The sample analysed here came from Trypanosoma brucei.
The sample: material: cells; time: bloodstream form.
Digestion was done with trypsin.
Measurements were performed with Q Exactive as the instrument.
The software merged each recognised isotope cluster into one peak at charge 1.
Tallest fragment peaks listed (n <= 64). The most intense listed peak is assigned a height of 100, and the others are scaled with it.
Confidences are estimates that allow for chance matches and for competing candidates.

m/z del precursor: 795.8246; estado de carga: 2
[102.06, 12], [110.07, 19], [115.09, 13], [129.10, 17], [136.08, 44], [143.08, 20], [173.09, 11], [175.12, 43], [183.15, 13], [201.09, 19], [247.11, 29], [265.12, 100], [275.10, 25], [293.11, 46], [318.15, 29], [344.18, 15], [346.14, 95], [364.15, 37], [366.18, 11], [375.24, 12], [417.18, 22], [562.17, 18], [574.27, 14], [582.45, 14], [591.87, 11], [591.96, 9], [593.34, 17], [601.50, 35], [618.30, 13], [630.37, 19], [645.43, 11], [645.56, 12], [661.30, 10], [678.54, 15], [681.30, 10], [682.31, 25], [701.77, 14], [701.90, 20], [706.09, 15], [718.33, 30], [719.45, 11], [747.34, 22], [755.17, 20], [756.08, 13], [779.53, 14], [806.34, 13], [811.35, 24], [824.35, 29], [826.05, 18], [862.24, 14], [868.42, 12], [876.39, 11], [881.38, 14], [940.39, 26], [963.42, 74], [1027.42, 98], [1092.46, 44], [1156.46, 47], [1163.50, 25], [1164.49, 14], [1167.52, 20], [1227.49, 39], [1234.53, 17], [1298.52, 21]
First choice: EYAAESEEC(+57.02)M(+15.99)TVR
Certainty: firm, 99%
Other candidates: none close
Modifications: carbamidomethylation on C9 and oxidation on M10; Calculated monoisotopic mass: 1589.6338 Da; Precursor error: +0.5 ppm; Intensity explained: 61%; Bond coverage: 9 of 12; From protein: adenine phosphoribosyltransferase (Tb07.43M14.180, Q57V32); Protein positions: 120-132; Organism: Trypanosoma brucei; Precursor neutral mass: 1589.635 Da; Stretches of unproven order: E1-Y2, C9-M10, T11-V12
Interpreted peaks: 175.12 y1; 375.24 y3; 682.31 y5; 811.35 y6; 940.39 y7; 1027.42 y8; 1156.46 y9; 1227.49 y10; 1298.52 y11; 293.11 b2; 364.15 b3; 618.30 y5-CH4SO; 747.34 y6-CH4SO; 876.39 y7-CH4SO; 963.42 y8-CH4SO; 1092.46 y9-CH4SO; 1163.50 y10-CH4SO; 275.10 b2-H2O; 346.14 b3-H2O; 417.18 b4-H2O; 102.06 a1; 265.12 a2; 115.09 int AA-CO; 143.08 int AA; 173.09 int AE-CO; 201.09 int AE; 136.08 imm(Y)